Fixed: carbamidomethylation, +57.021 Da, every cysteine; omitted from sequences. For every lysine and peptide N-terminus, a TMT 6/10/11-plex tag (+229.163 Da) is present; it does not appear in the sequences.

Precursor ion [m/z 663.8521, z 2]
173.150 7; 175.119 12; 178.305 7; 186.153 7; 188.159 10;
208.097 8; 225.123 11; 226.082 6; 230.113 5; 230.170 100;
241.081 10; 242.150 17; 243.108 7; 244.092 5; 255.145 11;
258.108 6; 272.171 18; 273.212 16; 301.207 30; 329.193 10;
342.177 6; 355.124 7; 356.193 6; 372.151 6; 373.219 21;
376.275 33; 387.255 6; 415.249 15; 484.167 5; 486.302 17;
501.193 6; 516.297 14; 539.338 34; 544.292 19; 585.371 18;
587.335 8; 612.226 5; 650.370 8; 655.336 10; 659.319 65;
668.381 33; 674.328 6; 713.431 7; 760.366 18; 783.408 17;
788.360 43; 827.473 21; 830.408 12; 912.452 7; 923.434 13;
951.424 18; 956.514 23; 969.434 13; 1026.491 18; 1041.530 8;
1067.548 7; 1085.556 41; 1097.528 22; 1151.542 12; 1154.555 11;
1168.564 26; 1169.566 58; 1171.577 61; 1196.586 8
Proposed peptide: ANEDEYK
Assignment confidence: 99%
Alternatives: n/a
Molecular formula: C52[13C]8H93N11[15N]2O20; Monoisotopic mass: 1325.6869 Da; Precursor mass error: +2.1 ppm; Matched intensity: 47%; Bonds covered: 6 of 6; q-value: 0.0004; From protein: Peroxisomal carnitine O-octanoyltransferase (Crot, Q9DC50); Protein's organism: Mus musculus; Neutral mass: 1325.690 Da; Cleavage: one end was not made by the enzyme
Peak annotations: y1+ 376.275, y2+ 539.338, y3+ 668.381, y4+ 783.408, y5+ 912.452, y6+ 1026.491, b1+ 301.207, b2+ 415.249, b3+ 544.292, b4+ 659.319, b5+ 788.360, b6+ 951.424, y3-H2O+ 650.370, a1+ 273.212, a2+ 387.255, a3+ 516.297, a5+ 760.366, a6+ 923.434, p-NH3++ 655.336, cleaved tag 230.170

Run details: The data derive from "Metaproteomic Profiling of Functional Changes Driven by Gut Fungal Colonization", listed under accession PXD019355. Sample organism: Mus musculus. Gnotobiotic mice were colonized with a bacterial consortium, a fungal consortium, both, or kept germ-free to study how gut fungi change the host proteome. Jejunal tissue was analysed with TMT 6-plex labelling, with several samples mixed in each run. Conditions of this sample: material: jejunal tissue. Digestion of the proteins employed trypsin. The instrument was Orbitrap Fusion Lumos, and the fragmentation method was HCD.